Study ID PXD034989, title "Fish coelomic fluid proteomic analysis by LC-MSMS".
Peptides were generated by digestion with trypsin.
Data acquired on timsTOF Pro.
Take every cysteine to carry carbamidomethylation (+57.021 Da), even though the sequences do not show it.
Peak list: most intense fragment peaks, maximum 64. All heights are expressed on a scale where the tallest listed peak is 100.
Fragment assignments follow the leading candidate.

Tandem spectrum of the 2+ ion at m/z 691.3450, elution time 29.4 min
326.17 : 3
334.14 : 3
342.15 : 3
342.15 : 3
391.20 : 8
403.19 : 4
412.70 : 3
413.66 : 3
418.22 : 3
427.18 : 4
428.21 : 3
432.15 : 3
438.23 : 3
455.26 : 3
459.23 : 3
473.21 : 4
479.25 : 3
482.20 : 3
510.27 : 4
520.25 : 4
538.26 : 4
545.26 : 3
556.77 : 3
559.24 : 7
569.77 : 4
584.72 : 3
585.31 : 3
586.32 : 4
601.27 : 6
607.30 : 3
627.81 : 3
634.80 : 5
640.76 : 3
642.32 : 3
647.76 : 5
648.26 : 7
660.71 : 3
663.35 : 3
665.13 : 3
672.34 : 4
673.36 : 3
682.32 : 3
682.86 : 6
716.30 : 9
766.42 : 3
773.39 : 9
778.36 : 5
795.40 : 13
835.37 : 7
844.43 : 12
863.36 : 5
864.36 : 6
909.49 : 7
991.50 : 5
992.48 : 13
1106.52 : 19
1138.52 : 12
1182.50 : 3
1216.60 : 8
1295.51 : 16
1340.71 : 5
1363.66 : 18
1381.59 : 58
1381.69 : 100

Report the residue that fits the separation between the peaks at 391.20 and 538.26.
The residue mass of phenylalanine (F) is 147.07, which matches the gap of 147.06.

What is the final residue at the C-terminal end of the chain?
Residue: lysine (K).

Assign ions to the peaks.
585.31: y5, 672.34: y6, 773.39: y7, 844.43: y8, 991.50: y9, 1106.52: y10, 391.20: b3, 538.26: b4, 1138.52: b10, 569.77: b10++, 545.26: y10-NH3++, 1216.60: y11-H2O, 520.25: b4-H2O, 510.27: a4, 1381.69: precursor

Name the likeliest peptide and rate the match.
FKDFATSHGFPK
Estimated probability: 0.99

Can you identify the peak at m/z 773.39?
Ion: y7. m/z: 773.39. Corresponds to the last 7 residues (TSHGFPK), charge 1+.